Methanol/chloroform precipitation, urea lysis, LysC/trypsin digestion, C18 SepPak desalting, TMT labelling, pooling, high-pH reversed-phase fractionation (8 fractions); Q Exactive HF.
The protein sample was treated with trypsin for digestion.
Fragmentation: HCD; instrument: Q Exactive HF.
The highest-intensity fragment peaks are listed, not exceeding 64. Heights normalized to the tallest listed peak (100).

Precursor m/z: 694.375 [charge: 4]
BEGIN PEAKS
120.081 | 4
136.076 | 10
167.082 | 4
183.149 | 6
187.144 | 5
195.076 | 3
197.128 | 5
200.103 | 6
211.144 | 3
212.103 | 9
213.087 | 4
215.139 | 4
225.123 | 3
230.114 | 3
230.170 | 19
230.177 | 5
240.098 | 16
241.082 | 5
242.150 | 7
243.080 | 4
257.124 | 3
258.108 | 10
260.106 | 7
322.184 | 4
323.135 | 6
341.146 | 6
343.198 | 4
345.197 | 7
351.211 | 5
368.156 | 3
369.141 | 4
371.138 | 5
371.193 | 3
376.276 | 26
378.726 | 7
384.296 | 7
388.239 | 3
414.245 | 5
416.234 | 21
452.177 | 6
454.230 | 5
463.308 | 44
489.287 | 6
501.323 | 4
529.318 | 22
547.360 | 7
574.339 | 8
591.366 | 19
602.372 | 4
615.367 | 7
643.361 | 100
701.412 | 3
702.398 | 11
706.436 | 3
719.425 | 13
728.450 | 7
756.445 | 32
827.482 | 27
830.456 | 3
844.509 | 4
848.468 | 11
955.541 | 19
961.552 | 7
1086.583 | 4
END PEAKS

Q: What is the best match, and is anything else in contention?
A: (+229.16)-DALNLAQMQEQTLQLEQQSK(+229.16)
Estimated probability: 99%

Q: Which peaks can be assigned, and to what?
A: y1 +K(+229.16) = 376.28 | y2 +S = 463.31 | y3 +Q = 591.37 | y4 +Q = 719.43 | y5 +E = 848.47 | y6 +L = 961.55 | b1 +(+229.16)-D = 345.20 | b2 +A = 416.23 | b3 +L = 529.32 | b4 +N = 643.36 | b5 +L = 756.45 | b6 +A = 827.48 | b7 +Q = 955.54 | b8 +M = 1086.58 | y3-NH3 = 574.34 | y4-H2O = 701.41 | y4-NH3 = 702.40 | y4-H2O++ = 351.21 | y5-H2O = 830.46 | a2 = 388.24 | a3 = 501.32 | a4 = 615.37 | a5 = 728.45 | int. TL-CO = 187.14 | int. TL-H2O = 197.13 | int. AQ = 200.10 | int. QT-H2O = 212.10 | int. TL = 215.14 | int. QT = 230.11 | int. QE-H2O = 240.10 | int. LQ = 242.15 | int. QQ = 257.12 | int. QE = 258.11 | int. QM = 260.11 | int. QTL = 343.20 | int. QLE = 371.19 | cleaved tag = 230.17

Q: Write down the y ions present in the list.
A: y1, y2, y3, y4, y5 and y6.